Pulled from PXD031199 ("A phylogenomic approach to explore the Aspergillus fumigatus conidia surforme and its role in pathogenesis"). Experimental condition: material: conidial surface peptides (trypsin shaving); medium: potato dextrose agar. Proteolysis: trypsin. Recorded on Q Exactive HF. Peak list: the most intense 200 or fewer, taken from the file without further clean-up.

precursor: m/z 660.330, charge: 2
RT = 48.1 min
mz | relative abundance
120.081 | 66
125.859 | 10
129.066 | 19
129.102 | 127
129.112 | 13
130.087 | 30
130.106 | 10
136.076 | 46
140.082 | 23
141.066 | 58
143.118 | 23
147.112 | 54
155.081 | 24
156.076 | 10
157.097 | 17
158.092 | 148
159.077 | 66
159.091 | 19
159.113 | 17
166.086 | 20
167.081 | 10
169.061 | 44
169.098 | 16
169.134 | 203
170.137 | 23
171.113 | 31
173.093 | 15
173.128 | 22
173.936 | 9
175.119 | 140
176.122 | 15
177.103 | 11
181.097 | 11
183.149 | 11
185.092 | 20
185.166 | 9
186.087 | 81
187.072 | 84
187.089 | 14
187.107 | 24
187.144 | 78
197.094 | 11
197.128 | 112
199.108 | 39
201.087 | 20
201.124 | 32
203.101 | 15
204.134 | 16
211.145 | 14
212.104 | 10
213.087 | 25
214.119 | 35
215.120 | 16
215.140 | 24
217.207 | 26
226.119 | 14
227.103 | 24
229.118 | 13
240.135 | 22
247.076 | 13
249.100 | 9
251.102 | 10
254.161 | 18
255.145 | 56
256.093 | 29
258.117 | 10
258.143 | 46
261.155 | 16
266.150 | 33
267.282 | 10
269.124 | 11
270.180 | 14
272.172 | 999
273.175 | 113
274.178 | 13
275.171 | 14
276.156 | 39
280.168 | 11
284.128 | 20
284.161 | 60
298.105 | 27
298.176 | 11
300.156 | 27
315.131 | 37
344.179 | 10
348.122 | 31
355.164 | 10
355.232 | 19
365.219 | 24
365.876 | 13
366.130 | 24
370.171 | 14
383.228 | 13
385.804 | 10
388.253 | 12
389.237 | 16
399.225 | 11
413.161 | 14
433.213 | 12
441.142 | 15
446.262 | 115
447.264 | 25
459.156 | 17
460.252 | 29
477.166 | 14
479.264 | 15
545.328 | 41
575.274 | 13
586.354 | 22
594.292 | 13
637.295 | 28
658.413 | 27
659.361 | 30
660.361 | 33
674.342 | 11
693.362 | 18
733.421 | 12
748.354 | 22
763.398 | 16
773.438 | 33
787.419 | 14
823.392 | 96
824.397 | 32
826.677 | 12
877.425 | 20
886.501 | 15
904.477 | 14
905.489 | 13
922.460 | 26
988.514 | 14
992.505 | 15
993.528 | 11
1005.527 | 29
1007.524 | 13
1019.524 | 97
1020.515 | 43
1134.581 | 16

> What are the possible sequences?
1. NAETMDLVGIEK 99%

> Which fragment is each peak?
m/z 129.102: y1-H2O
m/z 130.087: y1-NH3
m/z 130.106: y1-H2O 13C
m/z 147.112: y1
m/z 158.092: a2
m/z 169.061: b2-NH3
m/z 186.087: b2
m/z 187.089: b2 13C
m/z 258.143: y2-H2O
m/z 276.156: y2
m/z 298.105: b3-NH3
m/z 315.131: b3
m/z 389.237: y3
m/z 446.262: y4
m/z 447.264: y4 13C
m/z 545.328: y5
m/z 594.292: y11-H2O^2+
m/z 658.413: y6
m/z 773.438: y7
m/z 904.477: y8
m/z 988.514: y9-NH3
m/z 1005.527: y9
m/z 1134.581: y10
Another precursor seems to contribute: DAIPVSVSYDPR (2+), giving y1 175.119, b2 187.072, y2 272.172, b3 300.156, y5 637.295, y7 823.392, y8 922.460